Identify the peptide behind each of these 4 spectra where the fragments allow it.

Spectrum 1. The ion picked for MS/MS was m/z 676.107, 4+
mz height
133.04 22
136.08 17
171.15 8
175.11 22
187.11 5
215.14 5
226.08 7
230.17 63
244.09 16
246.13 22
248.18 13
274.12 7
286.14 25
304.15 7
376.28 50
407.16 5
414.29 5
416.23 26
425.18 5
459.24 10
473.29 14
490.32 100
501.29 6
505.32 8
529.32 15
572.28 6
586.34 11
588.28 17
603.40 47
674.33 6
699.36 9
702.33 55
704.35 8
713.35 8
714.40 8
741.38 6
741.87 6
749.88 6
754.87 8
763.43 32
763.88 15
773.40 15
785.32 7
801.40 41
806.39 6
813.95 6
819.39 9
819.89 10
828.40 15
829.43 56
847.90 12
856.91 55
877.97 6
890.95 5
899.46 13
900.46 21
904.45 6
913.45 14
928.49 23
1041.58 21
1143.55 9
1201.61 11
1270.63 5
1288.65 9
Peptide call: [TMT6plex]-ADLGQDVIC[Carbamidomethyl]SHTEGLIC[Carbamidomethyl]LNK[TMT6plex]
Confidence in the match: 99%
Theoretical neutral mass: 2700.3981 Da | Organism: Homo sapiens
Fragment ions: 376.28 [y1]; 490.32 [y2]; 603.40 [y3]; 763.43 [y4]; 416.23 [b2]; 529.32 [b3]; 586.34 [b4]; 714.40 [b5]; 829.43 [b6]; 928.49 [b7]; 1041.58 [b8]; 1201.61 [b9]; 1288.65 [b10]; 713.35 [b11^2]; 763.88 [b12^2]; 828.40 [b13^2]; 856.91 [b14^2]; 913.45 [b15^2]; 473.29 [y2-NH3]; 1270.63 [b10-H2O]; 704.35 [b11-H2O^2]; 754.87 [b12-H2O^2]; 819.39 [b13-H2O^2]; 847.90 [b14-H2O^2]; 904.45 [b15-H2O^2]; 244.09 [QD internal]; 246.13 [IC[Carbamidomethyl]-CO internal]; 274.12 [IC[Carbamidomethyl] internal]; 286.14 [DLG internal]; 425.18 [HTEG internal]; 133.04 [C(cam) immonium]; 230.17 [whole tag]; 819.89 [b13-H2O^2 M+1]

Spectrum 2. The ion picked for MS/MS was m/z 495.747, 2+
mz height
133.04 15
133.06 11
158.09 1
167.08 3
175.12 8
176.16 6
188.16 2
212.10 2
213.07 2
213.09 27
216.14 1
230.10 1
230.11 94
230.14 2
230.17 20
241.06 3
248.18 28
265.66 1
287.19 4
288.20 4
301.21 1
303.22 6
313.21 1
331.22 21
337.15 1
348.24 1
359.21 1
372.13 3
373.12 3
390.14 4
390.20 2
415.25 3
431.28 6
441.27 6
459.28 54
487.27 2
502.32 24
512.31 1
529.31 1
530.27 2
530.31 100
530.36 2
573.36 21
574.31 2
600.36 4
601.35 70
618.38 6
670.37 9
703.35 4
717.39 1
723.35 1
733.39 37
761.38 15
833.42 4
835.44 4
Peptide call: [TMT6plex]-TQAAC[Carbamidomethyl]PN
Confidence in the match: 99%
Theoretical neutral mass: 989.4803 Da | Organism: Homo sapiens
Fragment ions: 133.06 [y1]; 230.11 [y2]; 390.14 [y3]; 331.22 [b1]; 459.28 [b2]; 530.31 [b3]; 601.35 [b4]; 761.38 [b5]; 212.10 [y2-H2O]; 213.09 [y2-NH3]; 372.13 [y3-H2O]; 373.12 [y3-NH3]; 441.27 [b2-H2O]; 512.31 [b3-H2O]; 303.22 [a1]; 431.28 [a2]; 502.32 [a3]; 573.36 [a4]; 733.39 [a5]; 133.04 [C(cam) immonium]; 230.17 [whole tag]

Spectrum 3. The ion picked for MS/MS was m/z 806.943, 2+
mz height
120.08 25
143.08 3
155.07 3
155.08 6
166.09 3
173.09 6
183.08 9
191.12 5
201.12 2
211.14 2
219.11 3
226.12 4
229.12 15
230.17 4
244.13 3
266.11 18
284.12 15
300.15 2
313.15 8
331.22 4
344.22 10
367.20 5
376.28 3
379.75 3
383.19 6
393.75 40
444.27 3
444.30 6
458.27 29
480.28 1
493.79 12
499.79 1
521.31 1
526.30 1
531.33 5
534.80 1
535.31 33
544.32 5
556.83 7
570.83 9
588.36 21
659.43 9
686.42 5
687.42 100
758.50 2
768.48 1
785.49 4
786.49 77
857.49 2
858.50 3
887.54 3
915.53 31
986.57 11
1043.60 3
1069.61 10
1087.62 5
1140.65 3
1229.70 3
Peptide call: [TMT6plex]-TLSGVVEATAAAFF
Confidence in the match: 99%
Theoretical neutral mass: 1611.8711 Da | Organism: Homo sapiens
Fragment ions: 166.09 [y1]; 313.15 [y2]; 331.22 [b1]; 444.30 [b2]; 531.33 [b3]; 588.36 [b4]; 687.42 [b5]; 786.49 [b6]; 915.53 [b7]; 986.57 [b8]; 1087.62 [b9]; 1229.70 [b11]; 768.48 [b6-H2O]; 1069.61 [b9-H2O]; 1140.65 [b10-H2O]; 659.43 [a5]; 758.50 [a6]; 887.54 [a7]; 143.08 [AA internal]; 155.08 [AT-H2O internal]; 173.09 [AT internal]; 191.12 [AF-CO internal]; 201.12 [LS internal]; 219.11 [AF internal]; 226.12 [SGV-H2O internal]; 229.12 [VE internal]; 244.13 [SGV internal]; 300.15 [VEA internal]; 120.08 [F immonium]; 230.17 [whole tag]

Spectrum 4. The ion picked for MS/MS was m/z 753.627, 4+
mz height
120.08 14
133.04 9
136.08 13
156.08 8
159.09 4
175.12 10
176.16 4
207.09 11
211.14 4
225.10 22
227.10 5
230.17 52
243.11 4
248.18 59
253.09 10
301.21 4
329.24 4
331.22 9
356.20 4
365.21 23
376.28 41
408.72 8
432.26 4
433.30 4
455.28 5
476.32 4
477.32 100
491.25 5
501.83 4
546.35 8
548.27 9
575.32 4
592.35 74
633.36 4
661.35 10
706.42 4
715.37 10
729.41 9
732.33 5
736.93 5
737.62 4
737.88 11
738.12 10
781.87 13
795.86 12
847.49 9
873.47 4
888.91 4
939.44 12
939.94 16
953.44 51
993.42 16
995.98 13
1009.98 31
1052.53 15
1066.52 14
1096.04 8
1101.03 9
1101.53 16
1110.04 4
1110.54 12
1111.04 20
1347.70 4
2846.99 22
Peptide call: [TMT6plex]-TC[Carbamidomethyl]GLC[Carbamidomethyl]GDFNGM[Oxidation]PVVSELLSHN[Deamidated]TK[TMT6plex]
Confidence in the match: 75%
Runners-up: [TMT6plex]-TC[Carbamidomethyl]GLC[Carbamidomethyl]GDFNGMP[Oxidation]VVSELLSHN[Deamidated]TK[TMT6plex] (15%)
The fragments leave the site open.
Organism: Homo sapiens
Fragment ions (best match): 376.28 [y1]; 477.32 [y2]; 592.35 [y3]; 729.41 [y4]; 365.21 [y4^2]; 408.72 [y5^2]; 331.22 [b1]; 491.25 [b2]; 548.27 [b3]; 661.35 [b4]; 993.42 [b7]; 575.32 [y3-NH3]; 356.20 [y4-H2O^2]; 633.36 [a4]; 737.62 [prec-CH4SO^4]; 120.08 [F immonium]; 133.04 [C(cam) immonium]; 230.17 [whole tag]; 737.88 [prec-CH4SO^4 M+1]; 738.12 [prec-CH4SO^4 M+2]

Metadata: Origin (species): Homo sapiens. Protein digestion was performed with trypsin. Spectra were recorded on Q Exactive using HCD fragmentation.